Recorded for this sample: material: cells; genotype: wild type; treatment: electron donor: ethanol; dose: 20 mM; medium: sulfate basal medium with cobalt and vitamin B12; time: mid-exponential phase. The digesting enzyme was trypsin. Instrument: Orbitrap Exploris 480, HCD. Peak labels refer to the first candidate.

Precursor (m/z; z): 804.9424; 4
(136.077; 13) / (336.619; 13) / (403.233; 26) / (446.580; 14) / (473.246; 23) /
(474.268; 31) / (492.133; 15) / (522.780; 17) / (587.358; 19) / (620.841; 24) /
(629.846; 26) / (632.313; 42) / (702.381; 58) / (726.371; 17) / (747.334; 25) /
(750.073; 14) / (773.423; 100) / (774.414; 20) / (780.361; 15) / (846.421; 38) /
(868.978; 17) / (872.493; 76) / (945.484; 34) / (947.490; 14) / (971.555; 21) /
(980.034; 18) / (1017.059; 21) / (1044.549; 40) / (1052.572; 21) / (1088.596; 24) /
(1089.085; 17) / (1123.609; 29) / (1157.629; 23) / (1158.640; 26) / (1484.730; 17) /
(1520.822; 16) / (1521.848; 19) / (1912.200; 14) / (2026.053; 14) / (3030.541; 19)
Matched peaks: 403.23 (y5+); 474.27 (y6+); 587.36 (y7+); 702.38 (y8+); 773.42 (y9+); 872.49 (y10+); 971.56 (y11+); 980.03 (y21++); 846.42 (b8+); 945.48 (b9+); 473.25 (b9++); 1044.55 (b10+); 522.78 (b10++); 1157.63 (b11+); 629.85 (b12++); 1520.82 (b14+); 1017.06 (b19++); 1052.57 (b20++); 1123.61 (b22++); 1521.85 (y32-H2O++); 620.84 (b12-H2O++); 136.08 (imm(Y)); 1158.64 (b11+ iso1)
Peptide matches:
  RLAADGFDVVITYVSKPEAAAAVVADIAAAGGK	strong
PTMs: none | Molecular formula: C144H234N38O45 | Mass error: +6.7 ppm | Cleavages seen: 15 of 32 | Source protein: 3-oxoacyl-[acyl-carrier-protein] reductase (fabG, A0A4P6HGW4) | Residues: 20-52 | Neutral mass: 3215.740 Da